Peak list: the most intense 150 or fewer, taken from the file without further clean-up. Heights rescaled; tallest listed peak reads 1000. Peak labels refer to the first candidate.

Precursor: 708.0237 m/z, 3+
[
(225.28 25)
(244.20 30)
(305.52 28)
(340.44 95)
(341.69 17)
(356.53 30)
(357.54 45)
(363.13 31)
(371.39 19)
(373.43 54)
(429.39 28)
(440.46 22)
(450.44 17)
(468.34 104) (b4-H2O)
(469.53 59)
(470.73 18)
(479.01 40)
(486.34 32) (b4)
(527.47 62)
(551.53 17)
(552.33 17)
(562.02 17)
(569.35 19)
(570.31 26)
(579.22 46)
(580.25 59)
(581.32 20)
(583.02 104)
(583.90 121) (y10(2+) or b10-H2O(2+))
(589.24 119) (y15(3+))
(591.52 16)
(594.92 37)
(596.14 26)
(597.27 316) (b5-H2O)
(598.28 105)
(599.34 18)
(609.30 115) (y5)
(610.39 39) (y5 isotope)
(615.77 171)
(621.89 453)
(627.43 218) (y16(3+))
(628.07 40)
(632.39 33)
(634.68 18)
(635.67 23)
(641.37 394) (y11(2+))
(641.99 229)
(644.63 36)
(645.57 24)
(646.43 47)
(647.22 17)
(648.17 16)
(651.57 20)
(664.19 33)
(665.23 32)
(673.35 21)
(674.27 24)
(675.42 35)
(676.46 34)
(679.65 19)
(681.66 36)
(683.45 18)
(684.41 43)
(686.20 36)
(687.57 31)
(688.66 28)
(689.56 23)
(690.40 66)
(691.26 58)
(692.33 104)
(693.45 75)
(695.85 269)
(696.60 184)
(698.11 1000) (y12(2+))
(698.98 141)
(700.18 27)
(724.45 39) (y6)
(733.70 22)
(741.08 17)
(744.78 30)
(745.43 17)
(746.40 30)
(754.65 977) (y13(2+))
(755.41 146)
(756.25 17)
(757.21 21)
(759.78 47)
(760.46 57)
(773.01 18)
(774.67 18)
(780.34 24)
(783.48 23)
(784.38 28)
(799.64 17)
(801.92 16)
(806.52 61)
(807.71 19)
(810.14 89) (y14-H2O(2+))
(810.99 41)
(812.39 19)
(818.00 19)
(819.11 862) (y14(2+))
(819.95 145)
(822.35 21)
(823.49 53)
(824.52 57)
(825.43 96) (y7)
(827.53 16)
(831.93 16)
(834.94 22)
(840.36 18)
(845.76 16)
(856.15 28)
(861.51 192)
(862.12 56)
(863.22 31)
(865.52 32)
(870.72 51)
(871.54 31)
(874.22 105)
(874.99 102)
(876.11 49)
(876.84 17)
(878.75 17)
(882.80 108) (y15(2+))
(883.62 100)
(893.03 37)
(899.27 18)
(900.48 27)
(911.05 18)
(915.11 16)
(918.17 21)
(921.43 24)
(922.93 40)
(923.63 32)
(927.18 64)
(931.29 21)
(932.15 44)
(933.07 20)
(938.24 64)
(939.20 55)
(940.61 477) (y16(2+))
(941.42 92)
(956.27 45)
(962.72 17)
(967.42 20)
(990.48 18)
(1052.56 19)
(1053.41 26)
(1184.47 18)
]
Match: ELDQELLDIDLTDPDLHK
Match confidence: 99%
Calculated mass: 2121.0477 Da | Precursor mass error: +0.7 ppm | Protein match: Uncharacterized protein (BEMITA_LOCUS731, A0A9P0EYE6) | Order not shown by the fragments: E1-L2, D8-L11, P14-K18

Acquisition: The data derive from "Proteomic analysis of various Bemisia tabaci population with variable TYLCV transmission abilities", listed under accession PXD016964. Taxon: Bemisia tabaci. Adults ground in liquid nitrogen, TCA-acetone precipitation, urea solubilisation, DTT reduction, MMTS blocking, trypsin digestion, SPE desalting; nanoLC C18 on LTQ Orbitrap Velos, top-10 DDA, triplicate injections with blanks. Conditions of this sample: material: whole adult insects; medium: cotton seedlings. Digestion: trypsin. Recorded on LTQ Orbitrap Velos. Fragment m/z values are accurate only to about 0.5.